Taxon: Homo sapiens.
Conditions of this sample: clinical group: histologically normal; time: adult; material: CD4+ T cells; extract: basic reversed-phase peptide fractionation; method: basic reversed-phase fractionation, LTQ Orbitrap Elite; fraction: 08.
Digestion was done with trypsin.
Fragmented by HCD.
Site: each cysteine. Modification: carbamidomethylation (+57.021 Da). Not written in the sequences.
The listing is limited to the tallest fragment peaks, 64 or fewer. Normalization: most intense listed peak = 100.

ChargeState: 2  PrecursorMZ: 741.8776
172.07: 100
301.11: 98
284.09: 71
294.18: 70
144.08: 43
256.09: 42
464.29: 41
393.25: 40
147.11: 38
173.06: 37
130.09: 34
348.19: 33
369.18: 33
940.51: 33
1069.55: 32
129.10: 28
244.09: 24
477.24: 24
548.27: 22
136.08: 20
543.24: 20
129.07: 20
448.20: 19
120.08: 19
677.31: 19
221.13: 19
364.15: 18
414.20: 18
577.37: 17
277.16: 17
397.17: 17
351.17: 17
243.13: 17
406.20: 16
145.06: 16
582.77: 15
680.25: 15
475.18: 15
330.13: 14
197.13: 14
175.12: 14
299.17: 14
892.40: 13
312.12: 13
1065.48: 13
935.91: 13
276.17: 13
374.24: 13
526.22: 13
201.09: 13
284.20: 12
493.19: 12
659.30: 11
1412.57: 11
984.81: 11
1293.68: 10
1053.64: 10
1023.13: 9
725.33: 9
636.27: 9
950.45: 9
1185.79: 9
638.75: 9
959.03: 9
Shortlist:
- [Carbamyl]-QELEAEYLAVFK: secure, 99%
Elemental formula: C68H103N15O22
Monoisotopic mass: 1481.7402 Da
Bond coverage: 9 of 11
Source protein: Sorting nexin-5 (SNX5, Q9Y5X3)
Residues: 126-137
Precursor neutral mass: 1481.741 Da
Residues the ladder does not order: A5-Y7
Peak annotations:
ion	m/z
immonium F	120.08
y1-18	129.10
y1-17	130.09
immonium Y	136.08
a1	144.08
y1	147.11
b1	172.07
internal EA	201.09
internal EL	243.13
y2-18	276.17
y2-17	277.16
b2-17	284.09
internal LAV	284.20
y2	294.18
b2	301.11
internal EAE-18	312.12
internal EAE	330.13
internal YLA	348.19
internal AEY	364.15
y3	393.25
b3-17	397.17
internal EYL	406.20
b3	414.20
y4	464.29
internal AEYL	477.24
internal EAEY	493.19
b4-17	526.22
b4	543.24
y5	577.37
y8	940.51
y9	1069.55
y11-18	1293.68